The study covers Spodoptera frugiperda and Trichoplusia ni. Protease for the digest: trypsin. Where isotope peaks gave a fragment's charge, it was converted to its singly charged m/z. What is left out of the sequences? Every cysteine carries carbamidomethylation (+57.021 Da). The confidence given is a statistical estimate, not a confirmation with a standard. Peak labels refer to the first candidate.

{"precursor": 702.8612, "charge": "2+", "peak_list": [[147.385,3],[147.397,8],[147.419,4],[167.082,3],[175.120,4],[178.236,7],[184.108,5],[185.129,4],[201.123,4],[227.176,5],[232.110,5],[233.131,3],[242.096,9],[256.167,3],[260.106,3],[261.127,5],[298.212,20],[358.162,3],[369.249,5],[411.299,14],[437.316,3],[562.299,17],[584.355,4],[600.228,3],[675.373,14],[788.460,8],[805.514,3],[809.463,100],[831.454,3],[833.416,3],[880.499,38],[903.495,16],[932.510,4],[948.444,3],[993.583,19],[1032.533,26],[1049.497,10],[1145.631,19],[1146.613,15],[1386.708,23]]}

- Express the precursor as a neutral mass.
  Evaluating 2 × (m/z − 1.00728) gives 1403.708 Da.

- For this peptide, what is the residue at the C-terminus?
  R, that is, arginine.

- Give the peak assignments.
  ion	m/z
y1 +R	175.120
y5	562.299
y6 +I	675.373
y7 +L	788.460
y8 +D	903.495
y9 +E	1032.533
y10 +I	1145.631
b2 +QM	260.106
b2-H2O	242.096
b5-NH3	600.228
a2	232.110
internal-IED	358.162

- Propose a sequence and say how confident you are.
  QMIEDLISSVNR
Chance of being right: 0.99
Other possibilities: none found

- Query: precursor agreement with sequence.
  The deviation from the calculated m/z of 702.8612 is 0.0 ppm.

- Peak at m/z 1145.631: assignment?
  m/z 1145.631: y10, the last 10 residues (IEDLISSVNR), charge 1+.